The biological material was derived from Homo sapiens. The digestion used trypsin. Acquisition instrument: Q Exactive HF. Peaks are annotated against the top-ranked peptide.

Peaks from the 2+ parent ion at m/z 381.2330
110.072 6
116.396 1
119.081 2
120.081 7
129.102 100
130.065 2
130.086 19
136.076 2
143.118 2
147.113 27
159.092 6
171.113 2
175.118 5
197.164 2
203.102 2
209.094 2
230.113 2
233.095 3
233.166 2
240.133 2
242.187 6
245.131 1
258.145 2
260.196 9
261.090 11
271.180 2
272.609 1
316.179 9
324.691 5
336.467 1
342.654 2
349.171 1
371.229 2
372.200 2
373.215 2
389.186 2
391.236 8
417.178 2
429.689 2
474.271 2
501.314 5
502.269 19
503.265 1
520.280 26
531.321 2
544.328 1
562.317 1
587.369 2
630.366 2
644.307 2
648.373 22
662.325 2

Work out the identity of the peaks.
mz,ion
147.113,y1
260.196,y2
391.236,y3
171.113,b2
258.145,b3
371.229,b4
502.269,b5
129.102,y1-H2O
130.086,y1-NH3
242.187,y2-H2O
240.133,b3-H2O
143.118,a2
474.271,a5

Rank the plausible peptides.
VASLMLK (prob. 95%)

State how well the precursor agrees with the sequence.
Using the theoretical m/z of 381.2331, one obtains an error of -0.3 ppm.

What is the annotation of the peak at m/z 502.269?
m/z 502.269, ion b5, the first 5 residues (VASLM), charge 1+.

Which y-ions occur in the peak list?
y1, y2 and y3.